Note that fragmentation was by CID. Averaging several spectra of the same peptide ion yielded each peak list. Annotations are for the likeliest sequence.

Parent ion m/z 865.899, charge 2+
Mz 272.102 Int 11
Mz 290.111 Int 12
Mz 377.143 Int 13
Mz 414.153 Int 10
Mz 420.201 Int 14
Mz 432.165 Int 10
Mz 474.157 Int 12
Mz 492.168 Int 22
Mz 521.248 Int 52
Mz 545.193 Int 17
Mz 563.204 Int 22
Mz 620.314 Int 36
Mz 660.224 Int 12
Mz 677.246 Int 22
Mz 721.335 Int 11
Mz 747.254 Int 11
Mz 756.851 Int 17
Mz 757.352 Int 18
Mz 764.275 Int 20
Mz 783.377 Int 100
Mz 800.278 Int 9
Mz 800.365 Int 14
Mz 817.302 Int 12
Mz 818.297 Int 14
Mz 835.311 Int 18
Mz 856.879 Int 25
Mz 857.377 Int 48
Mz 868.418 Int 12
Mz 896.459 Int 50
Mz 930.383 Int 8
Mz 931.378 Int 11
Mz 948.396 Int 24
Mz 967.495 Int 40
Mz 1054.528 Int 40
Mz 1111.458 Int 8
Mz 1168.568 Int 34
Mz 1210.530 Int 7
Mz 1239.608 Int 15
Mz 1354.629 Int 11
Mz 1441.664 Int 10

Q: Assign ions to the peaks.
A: {"y4+": 420.201, "y5+": 521.248, "y6+": 620.314, "y7+": 783.377, "y8+": 896.459, "y9+": 967.495, "y10+": 1054.528, "y11+": 1168.568, "y12+": 1239.608, "y13+": 1354.629, "y14+": 1441.664, "y14++": 721.335, "y15++": 756.851, "y16++": 800.365, "b3+": 290.111, "b4+": 377.143, "b5+": 492.168, "b6+": 563.204, "b7+": 677.246, "b8+": 764.275, "b9+": 835.311, "b10+": 948.396, "b11+": 1111.458, "b12+": 1210.530, "b3-H2O+": 272.102, "b5-H2O+": 474.157, "b6-H2O+": 545.193, "b7-NH3+": 660.224, "b8-NH3+": 747.254, "b9-H2O+": 817.302, "b10-H2O+": 930.383, "b10-NH3+": 931.378, "prec-H2O++": 856.879, "prec-NH3++": 857.377, "y15++ isotope": 757.352}

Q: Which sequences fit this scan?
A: MSASDANSAIYVTDSAK
Match confidence: 0.99
Also possible: n/a

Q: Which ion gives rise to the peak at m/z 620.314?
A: The signal at m/z 620.314 is annotated y6+: the last 6 residues (VTDSAK), charge 1+.

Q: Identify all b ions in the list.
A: b3, b4, b5, b6, b7, b8, b9, b10, b11 and b12.

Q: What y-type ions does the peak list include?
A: y4, y5, y6, y7, y8, y9, y10, y11, y12, y13, y14, y15 and y16.

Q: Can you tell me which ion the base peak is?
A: The peak at m/z 783.377 is the ion y7+, which here means the last 7 residues (YVTDSAK), charge 1+.